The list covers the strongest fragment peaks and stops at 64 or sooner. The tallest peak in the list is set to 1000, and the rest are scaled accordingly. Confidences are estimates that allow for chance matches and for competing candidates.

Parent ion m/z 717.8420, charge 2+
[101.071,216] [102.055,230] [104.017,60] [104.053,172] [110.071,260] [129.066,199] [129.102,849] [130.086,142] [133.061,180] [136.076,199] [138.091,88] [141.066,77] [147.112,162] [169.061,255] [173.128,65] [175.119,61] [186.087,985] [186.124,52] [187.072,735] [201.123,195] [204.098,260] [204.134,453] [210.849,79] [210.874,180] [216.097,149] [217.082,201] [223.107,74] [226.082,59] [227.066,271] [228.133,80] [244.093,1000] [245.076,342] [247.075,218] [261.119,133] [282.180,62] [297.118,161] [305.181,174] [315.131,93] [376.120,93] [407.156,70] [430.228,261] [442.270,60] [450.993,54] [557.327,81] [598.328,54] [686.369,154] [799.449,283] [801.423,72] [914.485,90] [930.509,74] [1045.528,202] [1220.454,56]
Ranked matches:
#1 LSVKEEIMDEGQG: confident, 99%
Modified residues: none | Calculated mass: 1433.6708 Da | Matched intensity: 47% | Bonds covered: 8 of 12 | Protein: Extracellular matrix regulatory protein A (remA, Q7WY72) | Protein positions: 77-89 | Species: Bacillus subtilis
Fragment ions:
* 204.10 = y2
* 261.12 = y3
* 201.12 = b2
* 557.33 = b5
* 686.37 = b6
* 799.45 = b7
* 930.51 = b8
* 1045.53 = b9
* 186.09 = y2-H2O
* 187.07 = y2-NH3
* 244.09 = y3-NH3
* 282.18 = b3-H2O
* 173.13 = a2
* 297.12 = int(EGQ-H2O)
* 315.13 = int(EGQ)
* 101.07 = Q immonium
* 102.06 = E immonium
* 104.05 = M immonium

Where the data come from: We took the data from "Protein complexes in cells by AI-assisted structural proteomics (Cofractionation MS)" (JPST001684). The sample originates from Bacillus subtilis subsp. subtilis str. 168. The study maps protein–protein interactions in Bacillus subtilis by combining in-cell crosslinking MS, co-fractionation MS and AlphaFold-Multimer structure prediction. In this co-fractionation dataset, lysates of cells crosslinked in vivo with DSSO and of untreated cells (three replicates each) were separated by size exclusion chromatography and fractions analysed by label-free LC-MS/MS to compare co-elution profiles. The sample: strain: 168. Peptides were generated by digestion with trypsin. Analysis was carried out on Q Exactive.